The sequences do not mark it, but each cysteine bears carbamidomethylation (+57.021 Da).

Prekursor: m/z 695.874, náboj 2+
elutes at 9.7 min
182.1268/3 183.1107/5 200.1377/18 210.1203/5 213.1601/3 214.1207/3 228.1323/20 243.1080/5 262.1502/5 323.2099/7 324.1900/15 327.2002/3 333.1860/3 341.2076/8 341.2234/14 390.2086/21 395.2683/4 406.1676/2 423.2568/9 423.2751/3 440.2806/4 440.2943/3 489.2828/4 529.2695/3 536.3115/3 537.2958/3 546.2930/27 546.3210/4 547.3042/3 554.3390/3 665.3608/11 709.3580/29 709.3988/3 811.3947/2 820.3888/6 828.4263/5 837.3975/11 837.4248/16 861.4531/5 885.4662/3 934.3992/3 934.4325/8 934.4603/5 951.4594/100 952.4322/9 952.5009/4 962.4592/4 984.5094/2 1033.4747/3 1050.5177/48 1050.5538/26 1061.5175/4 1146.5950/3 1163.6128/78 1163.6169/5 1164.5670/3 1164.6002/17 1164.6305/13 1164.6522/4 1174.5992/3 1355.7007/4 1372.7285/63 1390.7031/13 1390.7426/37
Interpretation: QVLVNQYGVGASR [high, 99%]
Modifications: none | Intensity explained: 59% | Precursor neutral mass: 1389.733 Da | Residues the ladder does not order: Q1-V2, S12-R13
Labelled peaks:
200.1377  a2
210.1203  b2-H2O
213.1601  int VL
228.1323  b2
243.1080  int NQ
262.1502  y2
323.2099  b3-H2O
324.1900  b3-NH3
327.2002  int LVN
333.1860  y3
341.2234  b3
390.2086  y4
406.1676  int NQY
423.2568  b4-NH3
440.2806  b4
489.2828  y5
529.2695  y6-NH3
536.3115  b5-H2O
537.2958  b5-NH3
546.2930  y6
554.3390  b5
665.3608  b6-NH3
709.3580  y7
820.3888  y8-NH3
828.4263  b7-NH3
837.4248  y8
934.4325  y9-NH3
951.4594  y9
984.5094  b9-NH3
1050.5177  y10
1146.5950  y11-NH3
1163.6169  y11
1390.7426  p

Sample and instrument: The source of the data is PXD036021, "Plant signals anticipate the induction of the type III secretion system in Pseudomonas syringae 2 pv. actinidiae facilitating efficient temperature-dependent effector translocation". The sample was prepared from Pseudomonas syringae. Enzymatic digestion was performed using trypsin. Measurements were performed with TripleTOF 5600 as the instrument.